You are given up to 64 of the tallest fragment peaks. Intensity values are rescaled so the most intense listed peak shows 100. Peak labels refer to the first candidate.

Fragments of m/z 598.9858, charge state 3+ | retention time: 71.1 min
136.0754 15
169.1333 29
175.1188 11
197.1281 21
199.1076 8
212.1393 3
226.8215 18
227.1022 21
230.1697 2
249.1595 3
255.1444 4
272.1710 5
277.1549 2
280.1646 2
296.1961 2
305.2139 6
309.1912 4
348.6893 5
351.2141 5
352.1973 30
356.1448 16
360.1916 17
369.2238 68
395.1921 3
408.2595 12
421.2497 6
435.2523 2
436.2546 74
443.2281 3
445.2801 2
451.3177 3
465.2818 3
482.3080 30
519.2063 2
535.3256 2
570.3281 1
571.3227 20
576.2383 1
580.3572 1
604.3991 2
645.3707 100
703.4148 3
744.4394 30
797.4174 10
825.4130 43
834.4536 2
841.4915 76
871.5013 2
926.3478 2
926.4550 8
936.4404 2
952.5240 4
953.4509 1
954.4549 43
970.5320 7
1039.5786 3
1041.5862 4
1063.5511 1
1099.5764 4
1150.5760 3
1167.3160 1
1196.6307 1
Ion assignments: y5 = 645.3707, y7 = 841.4915, b1 = 436.2546, y3 = 369.2238, b4 = 825.4130, b5 = 954.4549, y6 = 744.4394, y4 = 482.3080, y3-NH3 = 352.1973, internal PV-CO = 169.1333, internal PV = 197.1281, internal PE = 227.1022, a2 = 571.3227, internal PVY = 360.1916, internal PEE = 356.1448, Y immonium = 136.0754, a1 = 408.2595, y1 = 175.1188, a4 = 797.4174, internal PE-CO = 199.1076, a5 = 926.4550, y8 = 970.5320, y7²⁺ = 421.2497, whole tag = 305.2139, y2 = 272.1710, y3-H2O = 351.2141, y2-NH3 = 255.1444, y9 = 1099.5764, y8-H2O = 952.5240, b7 = 1150.5760, y4-NH3 = 465.2818, internal YL-CO = 249.1595, internal YL = 277.1549, b5-H2O = 936.4404, internal YPEE = 519.2063, y10 = 1196.6307, internal PVYLP = 570.3281
Sequence: [TMTpro]-MYPEEPVYLPPR
Est. probability: 99%
Mods: a TMTpro tag on the N-terminus
Molecular formula: C78[13C]7H128N16[15N]2O22S
Precursor error: +0.5 ppm
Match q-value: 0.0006
Neutral mass: 1793.936 Da
Stretches of unproven order: none

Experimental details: The protease here was trypsin. MS instrument: Orbitrap Fusion Lumos.